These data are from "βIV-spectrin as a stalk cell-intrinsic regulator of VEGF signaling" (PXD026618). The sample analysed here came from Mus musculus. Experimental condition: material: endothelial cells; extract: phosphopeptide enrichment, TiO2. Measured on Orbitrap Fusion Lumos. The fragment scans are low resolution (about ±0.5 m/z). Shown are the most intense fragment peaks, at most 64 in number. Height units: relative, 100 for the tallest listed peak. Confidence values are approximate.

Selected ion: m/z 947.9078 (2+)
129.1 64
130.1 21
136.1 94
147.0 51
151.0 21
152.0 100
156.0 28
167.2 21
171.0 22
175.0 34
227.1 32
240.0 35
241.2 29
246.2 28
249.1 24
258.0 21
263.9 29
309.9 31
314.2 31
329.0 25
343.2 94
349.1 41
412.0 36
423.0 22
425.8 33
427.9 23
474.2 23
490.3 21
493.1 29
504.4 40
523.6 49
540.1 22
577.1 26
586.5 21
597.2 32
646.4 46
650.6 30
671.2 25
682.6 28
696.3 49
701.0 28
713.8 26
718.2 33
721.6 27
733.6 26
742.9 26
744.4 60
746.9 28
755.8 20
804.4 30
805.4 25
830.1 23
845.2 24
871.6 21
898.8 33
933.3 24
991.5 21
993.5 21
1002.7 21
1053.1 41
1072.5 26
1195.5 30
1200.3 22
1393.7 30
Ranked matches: {"KEESEDSFTFGQS[Phospho]PVK": "99%"}
PTMs: phosphorylation on S13
Monoisotopic mass: 1893.8034 Da
Backbone bonds with an ion: 8 of 15
Protein's organism: Mus musculus
Precursor neutral mass: 1893.801 Da
Peak annotations:
129.1: y1-H2O
147.0: y1
240.0: b2-H2O
246.2: y2
258.0: b2
343.2: y3
412.0: y4-H3PO4
474.2: b4
493.1: y4-NH3
540.1: y5-H3PO4
597.2: y6-H3PO4
701.0: b6-NH3
718.2: b6
744.4: y7-H3PO4
845.2: y8-H3PO4
898.8: parent-H3PO4²⁺
1053.1: b9
1200.3: b10